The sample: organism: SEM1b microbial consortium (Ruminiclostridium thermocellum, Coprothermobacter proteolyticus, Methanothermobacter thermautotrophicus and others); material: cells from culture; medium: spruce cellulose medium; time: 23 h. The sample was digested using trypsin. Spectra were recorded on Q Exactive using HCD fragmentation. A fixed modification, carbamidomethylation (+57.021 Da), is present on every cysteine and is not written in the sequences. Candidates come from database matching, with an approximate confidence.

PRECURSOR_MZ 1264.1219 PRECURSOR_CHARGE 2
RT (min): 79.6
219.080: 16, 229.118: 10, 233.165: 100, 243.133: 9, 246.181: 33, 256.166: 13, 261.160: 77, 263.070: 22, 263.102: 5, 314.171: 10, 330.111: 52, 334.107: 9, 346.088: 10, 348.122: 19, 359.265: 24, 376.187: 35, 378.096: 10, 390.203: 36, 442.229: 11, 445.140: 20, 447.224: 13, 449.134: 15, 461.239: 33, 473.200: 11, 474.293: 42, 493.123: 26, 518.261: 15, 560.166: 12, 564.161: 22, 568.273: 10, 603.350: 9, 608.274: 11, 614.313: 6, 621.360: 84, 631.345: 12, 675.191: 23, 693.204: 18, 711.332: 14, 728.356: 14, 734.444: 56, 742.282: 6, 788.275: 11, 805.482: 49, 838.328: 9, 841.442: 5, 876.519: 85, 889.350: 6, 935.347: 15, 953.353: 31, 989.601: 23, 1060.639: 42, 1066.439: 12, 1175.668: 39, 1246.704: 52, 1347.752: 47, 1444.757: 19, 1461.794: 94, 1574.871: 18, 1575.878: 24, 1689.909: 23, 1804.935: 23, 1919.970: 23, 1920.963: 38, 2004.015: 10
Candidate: FIEAM(+15.99)DDDINTADAIAAIFDIVK [high, 99%]
Modifications: oxidation on M5
Formula: C112H175N25O39S
Monoisotopic mass: 2526.2200 Da
Error: +3.7 ppm
Explained intensity: 87%
Cleavages seen: 20 of 22
Protein: Cysteine--tRNA ligase (cysS, A3DH43)
Protein's organism: Acetivibrio thermocellus
Order taken from the database: F1-I2, V22-K23
Labelled peaks:
mz,ion
233.17,a2
1461.79,y14
876.52,y8
621.36,y5
261.16,b2
734.44,y6
330.11,internal EAM(+15.99)-H2O
1246.70,y12
805.48,y7
1347.75,y13
474.29,y4
1060.64,y10
1175.67,y11
1920.96,y18 isotope
390.20,b3
376.19,internal IFD
246.18,y2
461.24,b4
953.35,b8
493.12,internal M(+15.99)DDD
359.27,y3
1575.88,y15 isotope
1689.91,y16
989.60,y9
1919.97,y18
1804.94,y17
263.07,internal M(+15.99)D
348.12,internal EAM(+15.99)
1444.76,y14-NH3
1574.87,y15
219.08,internal AM(+15.99)
449.13,internal AM(+15.99)DD
935.35,b8-H2O
256.17,internal AIA
447.22,internal AIFD
1066.44,b9
608.27,b5
346.09,internal DDD
378.10,internal M(+15.99)DD
229.12,internal DI
314.17,internal IEA
838.33,b7
334.11,internal AM(+15.99)D
243.13,internal IE
603.35,y5-H2O
263.10,internal FD